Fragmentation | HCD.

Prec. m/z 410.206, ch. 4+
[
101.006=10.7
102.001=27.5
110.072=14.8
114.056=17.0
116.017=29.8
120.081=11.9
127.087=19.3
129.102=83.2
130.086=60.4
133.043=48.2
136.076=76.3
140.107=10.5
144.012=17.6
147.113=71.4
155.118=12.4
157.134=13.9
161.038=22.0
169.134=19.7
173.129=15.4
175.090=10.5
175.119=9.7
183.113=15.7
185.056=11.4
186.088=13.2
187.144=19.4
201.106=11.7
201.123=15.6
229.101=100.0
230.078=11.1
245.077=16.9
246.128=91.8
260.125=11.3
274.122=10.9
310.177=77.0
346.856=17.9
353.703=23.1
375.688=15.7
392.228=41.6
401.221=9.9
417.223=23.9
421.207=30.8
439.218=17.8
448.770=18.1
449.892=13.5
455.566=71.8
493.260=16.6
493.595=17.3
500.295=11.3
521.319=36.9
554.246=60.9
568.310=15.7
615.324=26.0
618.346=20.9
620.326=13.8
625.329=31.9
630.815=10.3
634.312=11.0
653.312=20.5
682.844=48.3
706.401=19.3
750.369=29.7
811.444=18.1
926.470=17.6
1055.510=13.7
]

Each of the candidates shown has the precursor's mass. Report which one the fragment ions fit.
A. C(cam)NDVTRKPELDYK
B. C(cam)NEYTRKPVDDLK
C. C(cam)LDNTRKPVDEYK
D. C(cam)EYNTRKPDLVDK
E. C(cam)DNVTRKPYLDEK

The answer is C, C(cam)LDNTRKPVDEYK.

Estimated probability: 99%
Assignments: 246.13 (a2) | 129.10 (y1-H2O) | 310.18 (y2) | 136.08 (immonium Y) | 455.57 (y11+++) | 147.11 (y1) | 554.25 (y4) | 130.09 (y1-NH3) | 682.84 (y11++) | 133.04 (a1) | 625.33 (y10++) | 421.21 (y3-H2O) | 750.37 (y6) | 417.22 (y10+++) | 653.31 (y5) | 439.22 (y3) | 493.60 (y12+++ iso1) | 245.08 (int. DE) | 493.26 (y12+++) | 375.69 (y6++) | 568.31 (y9++) | 500.30 (int. NTRK) | 230.08 (int. DN) | 274.12 (b2)